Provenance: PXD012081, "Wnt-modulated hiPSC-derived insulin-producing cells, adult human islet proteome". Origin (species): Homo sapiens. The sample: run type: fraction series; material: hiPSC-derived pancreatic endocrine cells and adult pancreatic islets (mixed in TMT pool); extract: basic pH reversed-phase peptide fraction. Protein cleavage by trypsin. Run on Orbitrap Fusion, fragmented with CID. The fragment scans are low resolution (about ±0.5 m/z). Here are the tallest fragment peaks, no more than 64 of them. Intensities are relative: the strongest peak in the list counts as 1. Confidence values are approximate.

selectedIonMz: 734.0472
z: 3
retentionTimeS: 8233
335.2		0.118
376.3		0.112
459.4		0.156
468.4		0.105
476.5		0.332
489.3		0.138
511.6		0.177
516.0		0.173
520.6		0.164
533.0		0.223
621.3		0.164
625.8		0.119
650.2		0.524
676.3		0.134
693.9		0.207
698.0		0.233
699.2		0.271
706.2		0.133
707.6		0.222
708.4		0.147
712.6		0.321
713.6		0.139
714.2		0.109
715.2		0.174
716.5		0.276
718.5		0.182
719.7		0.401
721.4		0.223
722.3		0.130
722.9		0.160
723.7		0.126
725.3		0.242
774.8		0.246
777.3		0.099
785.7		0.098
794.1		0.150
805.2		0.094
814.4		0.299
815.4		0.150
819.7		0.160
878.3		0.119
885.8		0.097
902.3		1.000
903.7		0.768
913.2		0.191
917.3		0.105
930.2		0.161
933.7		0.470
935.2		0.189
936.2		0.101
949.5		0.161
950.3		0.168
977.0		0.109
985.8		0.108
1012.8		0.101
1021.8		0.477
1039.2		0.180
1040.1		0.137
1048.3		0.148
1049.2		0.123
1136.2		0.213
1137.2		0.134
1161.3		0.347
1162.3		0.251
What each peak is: 902.3 = y7, 650.2 = b9++, 933.7 = b14++, 1161.3 = b8, 1162.3 = b8 13C, 935.2 = b6, 1039.2 = y8, 1048.3 = b7, 1040.1 = y8 13C, 676.3 = y5, 1049.2 = b7 13C, 936.2 = b6 13C, 805.2 = y6
First choice: (tmt)-FEVNN(deam)TILHPEIVEC(cam)R - 75% or (tmt)-FEVN(deam)NTILHPEIVEC(cam)R - 15%
Organism: Homo sapiens | Neutral mass: 2199.120 Da